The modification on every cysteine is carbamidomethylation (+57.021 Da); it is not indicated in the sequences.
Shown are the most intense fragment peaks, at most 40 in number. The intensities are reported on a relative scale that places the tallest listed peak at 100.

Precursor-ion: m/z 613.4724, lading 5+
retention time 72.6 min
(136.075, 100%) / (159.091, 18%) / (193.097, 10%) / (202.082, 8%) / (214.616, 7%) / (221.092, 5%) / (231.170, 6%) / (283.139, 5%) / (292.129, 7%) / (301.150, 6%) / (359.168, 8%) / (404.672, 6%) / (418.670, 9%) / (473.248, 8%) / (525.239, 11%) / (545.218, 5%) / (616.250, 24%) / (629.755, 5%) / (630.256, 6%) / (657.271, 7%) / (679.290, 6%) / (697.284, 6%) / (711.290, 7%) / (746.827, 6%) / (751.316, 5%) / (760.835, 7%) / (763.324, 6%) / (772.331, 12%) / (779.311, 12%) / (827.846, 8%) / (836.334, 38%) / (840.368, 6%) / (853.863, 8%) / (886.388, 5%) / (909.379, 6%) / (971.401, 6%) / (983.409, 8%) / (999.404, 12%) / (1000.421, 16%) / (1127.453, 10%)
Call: DRSPCYGYQWVSEEHEEAHHTAYLV (0.90)
Molecular formula: C135H187N37O44S; Calculated monoisotopic mass: 3062.3253 Da; Mass error: +0.1 ppm; Cleavages seen: 8 of 24; Protein: Alpha-2-macroglobulin (A2M, P01023); Protein's organism: Homo sapiens; Peptide ends: one end was not made by the enzyme; Order taken from the database: D1-S3, P4-C5, V11-Y23, L24-V25
Ion assignments: 136.075: imm Y | 159.091: imm W | 193.097: internal YG-CO | 221.092: internal YG | 231.170: y2+ | 292.129: internal YQ | 359.168: b3+ | 418.670: b7++ | 616.250: b5+ | 657.271: b10++ | 751.316: a6+ | 779.311: b6+ | 836.334: b7+ | 971.401: a8+ | 999.404: b8+ | 1127.453: b9+

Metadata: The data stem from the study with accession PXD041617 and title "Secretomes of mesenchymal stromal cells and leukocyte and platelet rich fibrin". The sample material stems from Homo sapiens. Recorded for this sample: material: L-PRF conditioned medium; extract: conditioned medium, 3 kDa ultrafiltration. The protein sample was treated with trypsin for digestion. The fragmentation method was HCD, and the measurements were made on LTQ Orbitrap Elite.